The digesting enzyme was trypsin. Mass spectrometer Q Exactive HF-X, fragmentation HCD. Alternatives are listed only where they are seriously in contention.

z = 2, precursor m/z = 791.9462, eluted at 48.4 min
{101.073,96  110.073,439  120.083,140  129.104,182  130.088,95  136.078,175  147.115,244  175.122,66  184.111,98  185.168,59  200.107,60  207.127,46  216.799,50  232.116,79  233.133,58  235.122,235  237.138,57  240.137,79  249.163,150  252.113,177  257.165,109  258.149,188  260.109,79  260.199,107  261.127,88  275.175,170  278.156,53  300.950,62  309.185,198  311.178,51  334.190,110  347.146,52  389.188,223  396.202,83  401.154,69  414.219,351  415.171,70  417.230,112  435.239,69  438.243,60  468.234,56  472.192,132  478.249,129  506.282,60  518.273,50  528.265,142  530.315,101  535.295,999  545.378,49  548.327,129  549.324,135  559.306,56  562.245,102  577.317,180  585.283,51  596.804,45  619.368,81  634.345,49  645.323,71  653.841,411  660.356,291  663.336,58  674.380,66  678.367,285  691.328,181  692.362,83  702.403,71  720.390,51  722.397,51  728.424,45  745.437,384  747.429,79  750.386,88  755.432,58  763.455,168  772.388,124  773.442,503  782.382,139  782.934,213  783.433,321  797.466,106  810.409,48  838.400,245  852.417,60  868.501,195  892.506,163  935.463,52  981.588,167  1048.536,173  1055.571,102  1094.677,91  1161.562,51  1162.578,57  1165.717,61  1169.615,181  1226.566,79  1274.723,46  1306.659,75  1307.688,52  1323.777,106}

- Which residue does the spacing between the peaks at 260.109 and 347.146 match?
  The step is 87.037; serine (S) has residue mass 87.032 and matches it.

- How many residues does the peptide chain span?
  The peptide has 15 residues.

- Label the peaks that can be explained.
  147.115 -> y1+ +K | 260.199 -> y2+ +I | 545.378 -> y5+ +ATI | 797.466 -> y7+ +HD | 868.501 -> y8+ +A | 981.588 -> y9+ +I | 1094.677 -> y10+ +L | 1165.717 -> y11+ +A | 1323.777 -> y13+ +SA | 260.109 -> b2+ +QM | 347.146 -> b3+ +S | 129.104 -> y1-H2O+ | 130.088 -> y1-NH3+ | 401.154 -> b4-NH3+ | 472.192 -> b5-NH3+ | 585.283 -> b6-NH3+ | 596.804 -> b12-H2O++ | 1306.659 -> b13-NH3+ | 653.841 -> b13-NH3++ | 101.073 -> a1+ | 232.116 -> a2+ | 782.934 -> parent-H2O++ | 783.433 -> parent-NH3++ | 110.073 -> Imm-H

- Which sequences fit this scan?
  QMSAALIAHDATIIK
Confidence: very high
Likely also present: YIHNYFPIPYQK/2 at m/z 791.92, with 275.175 -> y2+ | 414.219 -> b3+ | 438.243 -> y3+ | 528.265 -> b4+ | 535.295 -> y4+ | 691.328 -> b5+ | 745.437 -> y6+ | 838.400 -> b6+ | 892.506 -> y7+ | 1048.536 -> b8+ | 1055.571 -> y8+ | 1169.615 -> y9+